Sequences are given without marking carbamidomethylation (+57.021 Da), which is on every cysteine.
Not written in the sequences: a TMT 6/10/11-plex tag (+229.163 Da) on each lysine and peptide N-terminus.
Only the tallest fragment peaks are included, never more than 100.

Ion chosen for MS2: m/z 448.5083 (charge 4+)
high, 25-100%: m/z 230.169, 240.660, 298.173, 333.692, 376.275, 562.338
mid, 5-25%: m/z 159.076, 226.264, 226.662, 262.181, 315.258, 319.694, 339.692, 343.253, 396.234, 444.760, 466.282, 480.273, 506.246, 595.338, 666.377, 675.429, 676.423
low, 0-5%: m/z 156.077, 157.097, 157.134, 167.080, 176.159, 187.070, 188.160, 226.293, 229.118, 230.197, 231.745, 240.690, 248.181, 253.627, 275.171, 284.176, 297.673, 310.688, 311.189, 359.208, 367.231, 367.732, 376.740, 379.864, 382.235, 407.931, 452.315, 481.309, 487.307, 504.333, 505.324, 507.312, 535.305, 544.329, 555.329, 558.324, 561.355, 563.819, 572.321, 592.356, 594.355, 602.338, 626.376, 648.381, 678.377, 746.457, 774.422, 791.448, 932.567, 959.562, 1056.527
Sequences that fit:
1) RYELPAPSSGQK: almost certain
PTMs: only the fixed ones
Theoretical neutral mass: 1790.0092 Da
Error: -2.9 ppm
Backbone bonds with an ion: 9 of 11
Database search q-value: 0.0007
Source protein: Pre-mRNA-splicing factor SPF27 (BCAS2, O75934)
Residues: 86-97
Order taken from the database: R1-Y2, P7-S8
Assigned peaks:
m/z 376.275: y1
m/z 504.333: y2
m/z 561.355: y3
m/z 648.381: y4
m/z 275.171: b2++
m/z 678.377: b3
m/z 339.692: b3++
m/z 396.234: b4++
m/z 444.760: b5++
m/z 480.273: b6++
m/z 572.321: b8++
m/z 487.307: y2-NH3
m/z 544.329: y3-NH3
m/z 359.208: y5-H2O++
m/z 230.169: intact tag

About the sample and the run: The sample analysed here came from Homo sapiens. The digest was prepared with trypsin. The instrument was Orbitrap Fusion, and the fragmentation method was HCD.